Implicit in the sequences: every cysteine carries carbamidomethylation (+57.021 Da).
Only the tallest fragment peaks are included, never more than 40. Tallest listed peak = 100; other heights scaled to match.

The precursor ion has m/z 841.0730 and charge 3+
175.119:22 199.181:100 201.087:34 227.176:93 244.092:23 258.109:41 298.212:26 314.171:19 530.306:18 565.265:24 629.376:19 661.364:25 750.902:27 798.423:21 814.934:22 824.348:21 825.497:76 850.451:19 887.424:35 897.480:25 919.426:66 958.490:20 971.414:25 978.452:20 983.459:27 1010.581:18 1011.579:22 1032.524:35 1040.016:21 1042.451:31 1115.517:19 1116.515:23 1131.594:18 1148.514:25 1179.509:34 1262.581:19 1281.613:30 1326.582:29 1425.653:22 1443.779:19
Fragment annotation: 565.265 y5, 824.348 y8 +SGD, 971.414 y9 +F, 1042.451 y10 +A, 1179.509 y11 +H, 1326.582 y12 +F, 1425.653 y13 +V, 919.426 y17++, 983.459 y19++ +GA, 227.176 b2 +IL, 298.212 b3 +A, 978.452 y10-CH4SO, 1115.517 y11-CH4SO, 1262.581 y12-CH4SO, 887.424 y17-CH4SO++, 199.181 a2, 201.087 AE internal, 244.092 GDA internal, 314.171 LAE internal, 1116.515 y11-CH4SO 13C
Top hit: ILAEEGAPDTVVFHAFSGDAEM(+15.99)AK
Certainty: 0.90
Modified residues: oxidation on M22; Chemical formula: C111H169N27O38S; Monoisotopic mass: 2520.1843 Da; Error: +5.1 ppm; Share of listed intensity explained: 57%; Precursor neutral mass: 2520.197 Da; Stretches of unproven order: G6-A7, P8-V11, S17-D19, A20-K24
Probably mixed in: GAELAYTDAGAGPLTVYAHGLTQSR [z=3] - 175.119 y1, 258.109 b3, 661.364 y6, 798.423 y7, 1032.524 y9, 1131.594 y10

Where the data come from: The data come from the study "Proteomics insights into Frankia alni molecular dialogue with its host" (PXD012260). Taxon: Frankia alni ACN14a. Conditions of this sample: strain: ACN14a. The protease used was trypsin. The peptides were measured on Q Exactive.